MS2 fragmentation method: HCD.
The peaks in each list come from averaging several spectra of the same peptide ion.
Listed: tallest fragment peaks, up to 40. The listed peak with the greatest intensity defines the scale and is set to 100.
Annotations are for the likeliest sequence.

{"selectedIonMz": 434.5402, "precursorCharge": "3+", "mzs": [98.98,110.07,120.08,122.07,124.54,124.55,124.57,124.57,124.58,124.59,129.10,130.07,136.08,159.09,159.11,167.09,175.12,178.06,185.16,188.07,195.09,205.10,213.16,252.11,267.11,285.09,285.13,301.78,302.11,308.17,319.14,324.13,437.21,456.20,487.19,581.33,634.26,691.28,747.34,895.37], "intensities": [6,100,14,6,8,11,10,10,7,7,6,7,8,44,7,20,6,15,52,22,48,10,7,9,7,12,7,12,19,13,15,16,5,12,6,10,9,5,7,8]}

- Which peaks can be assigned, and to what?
  imm. H (110.07) | imm. F (120.08) | imm. Y (136.08) | imm. W (159.09) | int(GH-CO) (167.09) | a2+ (185.16) | int(GH) (195.09) | y1+ (205.10) | b2+ (213.16) | int(HN) (252.11) | int(HE) (267.11) | int(FH) (285.13) | y2-NH3+ (302.11) | int(IGH) (308.17) | y2+ (319.14) | int(GHE) (324.13) | int(IGHE) (437.21) | y3+ (456.20) | int(GHEY) (487.19) | y6+ (895.37)

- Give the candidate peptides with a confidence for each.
  VIGHEYFHNW, confident, 99%

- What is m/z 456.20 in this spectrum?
  The ion y3+ gives the peak at m/z 456.20; it corresponds to the last 3 residues (HNW), charge 1+.

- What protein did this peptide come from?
  Aminopeptidase N (pepN, P04825), residues 294 to 303.

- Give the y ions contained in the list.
  y1, y2, y3 and y6.